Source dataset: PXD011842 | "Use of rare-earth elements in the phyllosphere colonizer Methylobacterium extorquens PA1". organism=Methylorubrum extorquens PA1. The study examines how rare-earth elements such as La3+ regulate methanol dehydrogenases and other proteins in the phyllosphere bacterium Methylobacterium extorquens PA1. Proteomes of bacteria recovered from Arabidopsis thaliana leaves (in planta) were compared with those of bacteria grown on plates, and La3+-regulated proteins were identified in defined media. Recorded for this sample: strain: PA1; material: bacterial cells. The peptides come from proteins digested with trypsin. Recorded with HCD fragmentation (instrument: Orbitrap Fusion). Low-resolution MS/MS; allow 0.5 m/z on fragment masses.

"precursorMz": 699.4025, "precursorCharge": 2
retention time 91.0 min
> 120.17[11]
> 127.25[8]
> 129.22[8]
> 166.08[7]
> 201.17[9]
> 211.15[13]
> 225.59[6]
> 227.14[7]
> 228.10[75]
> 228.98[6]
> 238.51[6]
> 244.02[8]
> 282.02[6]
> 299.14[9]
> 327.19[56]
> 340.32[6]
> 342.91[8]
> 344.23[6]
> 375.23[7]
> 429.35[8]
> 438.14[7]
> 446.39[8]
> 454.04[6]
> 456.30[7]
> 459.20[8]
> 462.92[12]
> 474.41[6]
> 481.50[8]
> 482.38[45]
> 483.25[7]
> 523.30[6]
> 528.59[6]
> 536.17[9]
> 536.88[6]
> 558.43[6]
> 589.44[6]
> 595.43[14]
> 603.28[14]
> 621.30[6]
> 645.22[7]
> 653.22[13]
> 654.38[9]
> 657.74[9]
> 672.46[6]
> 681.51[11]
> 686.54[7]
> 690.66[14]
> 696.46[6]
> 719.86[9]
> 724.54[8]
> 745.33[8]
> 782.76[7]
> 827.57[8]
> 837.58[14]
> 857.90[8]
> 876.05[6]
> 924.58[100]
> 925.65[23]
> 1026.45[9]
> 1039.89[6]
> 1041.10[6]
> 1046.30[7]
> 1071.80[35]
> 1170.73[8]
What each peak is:
mz,ion
482.38,y4
595.43,y5
696.46,y6
827.57,y7
924.58,y8
462.92,y8²⁺
1071.80,y9
1170.73,y10
228.10,b2
327.19,b3
474.41,b4
211.15,b2-NH3
456.30,b4-H2O
299.14,a3
446.39,a4
690.66,p-H2O²⁺
120.17,immonium F
483.25,y4 13C
925.65,y8 13C
Candidate: LNVFPMTLPPLR
Posterior probability: 0.99
PTMs: none | Formula: C66H108N16O15S | Monoisotopic mass: 1396.7901 Da | Precursor error: +0.3 ppm | Intensity explained: 57% | Cleavages seen: 7 of 11